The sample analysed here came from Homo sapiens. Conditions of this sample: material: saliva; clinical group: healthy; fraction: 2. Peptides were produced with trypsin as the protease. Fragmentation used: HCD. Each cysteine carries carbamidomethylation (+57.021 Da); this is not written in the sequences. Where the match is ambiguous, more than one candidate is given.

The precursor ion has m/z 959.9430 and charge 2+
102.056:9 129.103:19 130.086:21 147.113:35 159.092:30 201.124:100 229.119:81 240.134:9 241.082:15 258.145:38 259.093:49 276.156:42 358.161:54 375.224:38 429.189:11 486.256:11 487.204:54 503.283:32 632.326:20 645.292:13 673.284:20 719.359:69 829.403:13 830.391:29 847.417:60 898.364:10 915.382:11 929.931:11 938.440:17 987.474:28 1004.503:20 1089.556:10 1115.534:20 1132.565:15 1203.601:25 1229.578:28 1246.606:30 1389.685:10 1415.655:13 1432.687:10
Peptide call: DLEEWNQR[Deamidated]QSEQVEK
Estimated confidence: 0.99
Modifications: citrullination on R8; Precursor error: +0.5 ppm; Matched intensity: 93%; Bonds covered: 13 of 14; Organism: Homo sapiens; Measured neutral mass: 1917.871 Da
Labelled peaks:
102.056,immonium E
129.103,y1-H2O
130.086,y1-NH3
147.113,y1
159.092,immonium W
201.124,a2
229.119,b2
241.082,int. EE-H2O
258.145,y2-H2O
259.093,int. EE
276.156,y2
358.161,b3
375.224,y3
429.189,int. WNQ
486.256,y4-NH3
487.204,b4
503.283,y4
632.326,y5
645.292,a5
673.284,b5
719.359,y6
829.403,y7-H2O
830.391,y7-NH3
847.417,y7
898.364,b7-NH3
915.382,b7
987.474,y8-NH3
1004.503,y8
1115.534,y9-NH3
1132.565,y9
1229.578,y10-NH3
1246.606,y10
1415.655,y11-NH3
1432.687,y11